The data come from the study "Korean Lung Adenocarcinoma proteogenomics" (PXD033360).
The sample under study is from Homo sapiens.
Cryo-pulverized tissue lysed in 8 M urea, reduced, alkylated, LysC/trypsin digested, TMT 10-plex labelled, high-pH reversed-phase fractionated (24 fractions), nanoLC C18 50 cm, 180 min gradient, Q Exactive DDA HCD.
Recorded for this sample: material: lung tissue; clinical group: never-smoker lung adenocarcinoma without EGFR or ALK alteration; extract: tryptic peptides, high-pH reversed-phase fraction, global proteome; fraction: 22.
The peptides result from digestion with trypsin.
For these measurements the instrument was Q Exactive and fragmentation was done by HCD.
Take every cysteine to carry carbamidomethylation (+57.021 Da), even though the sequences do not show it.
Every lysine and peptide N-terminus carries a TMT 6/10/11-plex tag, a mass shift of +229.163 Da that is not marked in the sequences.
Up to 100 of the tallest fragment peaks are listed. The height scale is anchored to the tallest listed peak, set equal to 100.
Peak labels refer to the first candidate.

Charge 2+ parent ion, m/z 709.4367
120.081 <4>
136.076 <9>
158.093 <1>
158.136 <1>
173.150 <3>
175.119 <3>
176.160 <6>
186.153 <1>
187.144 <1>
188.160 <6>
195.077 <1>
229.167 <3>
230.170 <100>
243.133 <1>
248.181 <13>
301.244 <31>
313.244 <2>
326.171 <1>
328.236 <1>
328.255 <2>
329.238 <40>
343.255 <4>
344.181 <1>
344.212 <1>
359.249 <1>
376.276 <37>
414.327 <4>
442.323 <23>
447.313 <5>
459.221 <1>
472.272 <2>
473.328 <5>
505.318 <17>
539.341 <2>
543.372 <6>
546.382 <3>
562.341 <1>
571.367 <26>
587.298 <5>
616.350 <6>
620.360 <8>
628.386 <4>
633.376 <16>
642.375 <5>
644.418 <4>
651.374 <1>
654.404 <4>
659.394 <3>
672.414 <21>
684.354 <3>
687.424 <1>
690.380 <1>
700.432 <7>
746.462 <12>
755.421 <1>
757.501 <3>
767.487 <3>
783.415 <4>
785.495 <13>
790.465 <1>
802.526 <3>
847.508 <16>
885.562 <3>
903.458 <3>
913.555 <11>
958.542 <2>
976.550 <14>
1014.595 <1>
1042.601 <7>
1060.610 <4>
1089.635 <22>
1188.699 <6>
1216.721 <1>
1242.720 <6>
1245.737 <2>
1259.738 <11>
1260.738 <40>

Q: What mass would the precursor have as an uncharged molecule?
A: It comes to 1416.859 Da, via (m/z − 1.00728) × 2.

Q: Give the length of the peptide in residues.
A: The peptide has 8 residues.

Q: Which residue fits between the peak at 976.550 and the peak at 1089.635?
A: The spacing of 113.085 matches leucine or isoleucine (L/I), whose residue mass is 113.084.

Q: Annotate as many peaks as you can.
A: 230.17 = whole tag, 243.13 = int LE, 301.24 = a1, 326.17 = int LET-H2O, 329.24 = b1, 344.18 = int LET, 359.25 = y1-NH3, 376.28 = y1, 414.33 = a2, 442.32 = b2, 505.32 = y2, 543.37 = a3, 571.37 = b3, 616.35 = y3-NH3, 633.38 = y3, 644.42 = a4, 654.40 = b4-H2O, 672.41 = b4, 700.43 = parent-H2O^2, 746.46 = y4, 757.50 = a5, 767.49 = b5-H2O, 785.50 = b5, 847.51 = y5, 885.56 = a6, 913.56 = b6, 958.54 = y6-H2O, 976.55 = y6, 1042.60 = b7, 1089.64 = y7

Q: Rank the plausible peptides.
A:
1. VLETLQEK | 0.99

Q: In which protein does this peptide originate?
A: Glutamate--cysteine ligase catalytic subunit (GCLC, P48506), residues 74 to 81.

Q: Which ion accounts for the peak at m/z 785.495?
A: You are looking at b5 at m/z 785.495, which corresponds to the first 5 residues (VLETL), charge 1+.

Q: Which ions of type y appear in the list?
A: y1, y2, y3, y4, y5, y6 and y7.

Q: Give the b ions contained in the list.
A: b1, b2, b3, b4, b5, b6 and b7.